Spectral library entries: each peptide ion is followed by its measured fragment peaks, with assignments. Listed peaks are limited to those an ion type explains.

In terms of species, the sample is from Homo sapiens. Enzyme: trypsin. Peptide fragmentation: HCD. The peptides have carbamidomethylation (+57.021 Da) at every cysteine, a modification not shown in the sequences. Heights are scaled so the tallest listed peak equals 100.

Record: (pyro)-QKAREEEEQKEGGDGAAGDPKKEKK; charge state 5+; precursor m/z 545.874
129.0655 4.9 <GA internal>
129.1019 52.3 <y1-18>
130.0860 7.7 <y1-17>
147.1126 13.0 <y1>
226.1543 11.7 <PK internal>
240.1337 13.1 <b2>
244.0921 16.2 <EGG internal>
275.2070 10.6 <y2>
330.7234 4.3 <y5^2>
354.2497 3.6 <PKK internal>
370.2439 27.4 <y6-18^2>
379.2492 100.0 <y6^2>
386.2388 7.1 <y3-18>
404.2489 5.1 <y3>
465.2777 4.1 <y8^2>
483.2905 9.1 <PKKE internal>
500.7919 6.6 <y9^2>
514.3333 8.2 <y4-18>
532.3438 18.1 <y4>
564.8203 4.7 <y11^2>
611.3848 9.5 <PKKEK internal>
642.4272 4.9 <y5-18>
660.4378 10.9 <y5>
757.4907 9.1 <y6>
827.8660 13.5 <b15^2>
863.3860 19.2 <b16^2>
Match probability: 99%